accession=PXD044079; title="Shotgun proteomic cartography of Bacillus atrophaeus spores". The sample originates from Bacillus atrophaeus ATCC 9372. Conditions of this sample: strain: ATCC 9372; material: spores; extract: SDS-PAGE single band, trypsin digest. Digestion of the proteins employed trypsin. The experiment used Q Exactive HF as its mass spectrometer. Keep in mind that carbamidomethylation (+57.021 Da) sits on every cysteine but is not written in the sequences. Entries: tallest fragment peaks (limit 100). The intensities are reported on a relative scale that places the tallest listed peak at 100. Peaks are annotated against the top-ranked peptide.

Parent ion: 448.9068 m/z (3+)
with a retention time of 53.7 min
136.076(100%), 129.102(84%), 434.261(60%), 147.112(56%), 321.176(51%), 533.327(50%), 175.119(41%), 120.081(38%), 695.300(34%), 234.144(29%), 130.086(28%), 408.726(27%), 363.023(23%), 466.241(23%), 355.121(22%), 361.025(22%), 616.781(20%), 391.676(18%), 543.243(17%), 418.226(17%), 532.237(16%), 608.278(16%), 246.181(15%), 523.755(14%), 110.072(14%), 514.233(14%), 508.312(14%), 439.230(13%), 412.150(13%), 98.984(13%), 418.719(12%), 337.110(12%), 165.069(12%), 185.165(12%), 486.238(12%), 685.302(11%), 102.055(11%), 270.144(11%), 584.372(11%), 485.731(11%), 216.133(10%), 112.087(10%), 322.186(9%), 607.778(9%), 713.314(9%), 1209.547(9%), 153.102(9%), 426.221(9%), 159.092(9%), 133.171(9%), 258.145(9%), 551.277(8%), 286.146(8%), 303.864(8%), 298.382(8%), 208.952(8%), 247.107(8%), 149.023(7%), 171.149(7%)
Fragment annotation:
147.112,y1+ +K
234.144,y2+ +S
321.176,y3+ +S
434.261,y4+ +L
533.327,y5+ +V
713.314,b5+
129.102,y1-H2O+
130.086,y1-NH3+
216.133,y2-H2O+
532.237,b4-H2O+
695.300,b5-H2O+
102.055,a1+
136.076,Imm-Y
Sequence: EYKEYVVLSSK (prob. 99%)
PTMs: none
Molecular formula: C62H97N13O20
Cleavages seen: 6 of 10
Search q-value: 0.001
Species: Bacillus atrophaeus
Measured neutral mass: 1343.699 Da
Order not fixed by the main ion series: E1-Y5